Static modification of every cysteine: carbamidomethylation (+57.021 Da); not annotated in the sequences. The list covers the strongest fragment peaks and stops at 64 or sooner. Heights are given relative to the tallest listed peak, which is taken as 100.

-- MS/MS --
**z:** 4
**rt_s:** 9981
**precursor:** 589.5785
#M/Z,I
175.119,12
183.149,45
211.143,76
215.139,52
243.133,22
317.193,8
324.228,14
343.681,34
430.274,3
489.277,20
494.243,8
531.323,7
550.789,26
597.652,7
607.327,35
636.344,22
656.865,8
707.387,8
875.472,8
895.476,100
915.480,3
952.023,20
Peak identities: y1 +R at 175.12 | y3 +AA at 317.19 | y4 +L at 430.27 | y5 +T at 531.32 | y8 +WGT at 875.47 | y16^2 at 895.48 | y17^2 +L at 952.02 | b2 +LE at 243.13 | a2 at 215.14 | int(PL-28) at 183.15 | int(PL) at 211.14 | int(PLL) at 324.23
Leading candidate: LEPLLPAQRPHIDWGTTLAAR
Probability: 90%
Calculated mass: 2354.2859 Da
Explained intensity: 68%
Bond coverage: 8 of 20
Source protein: ATP/GTP-binding protein of the AAA+ family (PP_1876, Q88LQ3)
Location: 19-39
Organism: Pseudomonas putida
Precursor neutral mass: 2354.285 Da
Residues whose order the peaks leave open: L1-E2, P3-L4, P6-D13, W14-T16

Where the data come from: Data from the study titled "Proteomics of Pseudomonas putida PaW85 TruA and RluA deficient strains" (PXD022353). Species sampled: Pseudomonas putida KT2440. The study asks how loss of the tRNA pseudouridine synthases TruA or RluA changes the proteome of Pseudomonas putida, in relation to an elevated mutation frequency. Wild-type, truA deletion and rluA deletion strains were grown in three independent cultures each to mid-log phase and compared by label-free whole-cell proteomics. The protease used was trypsin. The instrument used was LTQ Orbitrap XL.